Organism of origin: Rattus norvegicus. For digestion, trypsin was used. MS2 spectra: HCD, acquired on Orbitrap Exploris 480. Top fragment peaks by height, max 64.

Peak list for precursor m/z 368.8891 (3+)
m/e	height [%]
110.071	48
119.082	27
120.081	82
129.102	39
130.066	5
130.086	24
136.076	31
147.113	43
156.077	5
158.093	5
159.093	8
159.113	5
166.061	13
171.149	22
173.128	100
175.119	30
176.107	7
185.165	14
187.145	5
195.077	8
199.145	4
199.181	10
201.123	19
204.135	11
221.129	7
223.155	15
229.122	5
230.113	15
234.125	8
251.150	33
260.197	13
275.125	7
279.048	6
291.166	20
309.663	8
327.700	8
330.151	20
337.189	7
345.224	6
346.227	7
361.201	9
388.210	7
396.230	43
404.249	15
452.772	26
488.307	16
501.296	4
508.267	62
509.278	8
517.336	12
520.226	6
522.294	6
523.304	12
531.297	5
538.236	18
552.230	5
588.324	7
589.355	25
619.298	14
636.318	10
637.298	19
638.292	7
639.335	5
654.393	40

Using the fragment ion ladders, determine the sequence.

Given a precursor m/z of 368.8891 and a charge of 3+, the neutral mass equals 1103.645 Da.

The y series goes from the C-terminus, and its starting value is water plus a proton (19.018):
y1 147.113: +128.095 = K
y2 204.135: +57.022 = G
y3 291.166: +87.031 = S
y4 404.249: +113.083 = L/I
y5 517.336: +113.087 = L/I
y6 654.393: +137.057 = H
Intact peptide (MH+) less the final y ion: 450.26 = a stretch of undetermined residues

b ions: N-terminus first, starting mass one proton (1.007):
b2 201.123: +200.116 = perhaps L/I + S, or T + V (order unknown)
b? 588.324: +387.201 = a stretch of undetermined residues

The complement of y 654.393 lies 250.14 from b 201.123: perhaps H + L/I (order unknown)

These singly charged ions give only part of the sequence: {200.116}{250.14}HLLSGK. I and L are not distinguished.

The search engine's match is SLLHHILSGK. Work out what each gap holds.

200.116 Da is SL, whose residues add up to 200.116.
250.14 Da is LH, whose residues add up to 250.143.
Calculated mass 1103.645 Da; observed 1103.645 Da.

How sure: 0.99
Peak labels:
m/z 110.071: imm(H)
m/z 129.102: y1-H2O
m/z 130.086: y1-NH3
m/z 147.113: y1
m/z 173.128: a2
m/z 201.123: b2
m/z 204.135: y2
m/z 291.166: y3
m/z 327.700: y6(2+)
m/z 388.210: internal LHH
m/z 396.230: y7(2+)
m/z 404.249: y4
m/z 452.772: y8(2+)
m/z 501.296: internal LLHH
m/z 517.336: y5
m/z 588.324: b5
m/z 654.393: y6